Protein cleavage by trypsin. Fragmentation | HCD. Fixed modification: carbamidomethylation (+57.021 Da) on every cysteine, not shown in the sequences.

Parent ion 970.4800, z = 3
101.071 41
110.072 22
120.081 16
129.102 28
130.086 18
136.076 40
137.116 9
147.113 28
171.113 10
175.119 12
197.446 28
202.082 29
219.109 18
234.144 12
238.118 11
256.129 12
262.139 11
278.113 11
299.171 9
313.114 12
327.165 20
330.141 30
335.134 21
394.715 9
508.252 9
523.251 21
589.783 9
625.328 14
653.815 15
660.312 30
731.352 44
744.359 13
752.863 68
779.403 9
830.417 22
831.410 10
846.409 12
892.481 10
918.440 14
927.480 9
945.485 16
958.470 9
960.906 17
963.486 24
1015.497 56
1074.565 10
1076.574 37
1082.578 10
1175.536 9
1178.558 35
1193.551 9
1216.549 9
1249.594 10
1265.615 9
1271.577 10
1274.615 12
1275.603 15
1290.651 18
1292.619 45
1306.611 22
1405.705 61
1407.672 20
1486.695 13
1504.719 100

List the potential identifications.
SNQPSPAVHSSTVIPTGAYGQVAHSMASK
Certainty: almost certain

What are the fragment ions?
147.113 [y1 +K] | 234.144 [y2 +S] | 523.251 [y5 +SMA] | 660.312 [y6 +H] | 731.352 [y7 +A] | 830.417 [y8 +V] | 958.470 [y9 +Q] | 1015.497 [y10 +G] | 508.252 [y10^2+] | 1178.558 [y11 +Y] | 589.783 [y11^2+] | 1249.594 [y12 +A] | 1306.611 [y13 +G] | 653.815 [y13^2+] | 1407.672 [y14 +T] | 1504.719 [y15 +P] | 752.863 [y15^2+] | 1290.651 [y26^2+] | 202.082 [b2 +SN] | 330.141 [b3 +Q] | 918.440 [b9] | 1193.551 [b12 +SST] | 1292.619 [b13 +V] | 1405.705 [b14 +I] | 129.102 [y1-H2O] | 130.086 [y1-NH3] | 1486.695 [y15-H2O] | 313.114 [b3-NH3] | 1175.536 [b12-H2O] | 1274.615 [b13-H2O] | 1275.603 [b13-NH3] | 171.113 [internal AV] | 238.118 [internal SPA-H2O] | 256.129 [internal SPA] | 299.171 [internal QVA] | 327.165 [internal PTGA] | 101.071 [imm(Q)] | 110.072 [imm(H)] | 136.076 [imm(Y)]

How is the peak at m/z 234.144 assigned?
Peak m/z 234.144 -> y2: the last 2 residues (SK), charge 1+.

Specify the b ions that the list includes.
b2, b3, b9, b12, b13 and b14.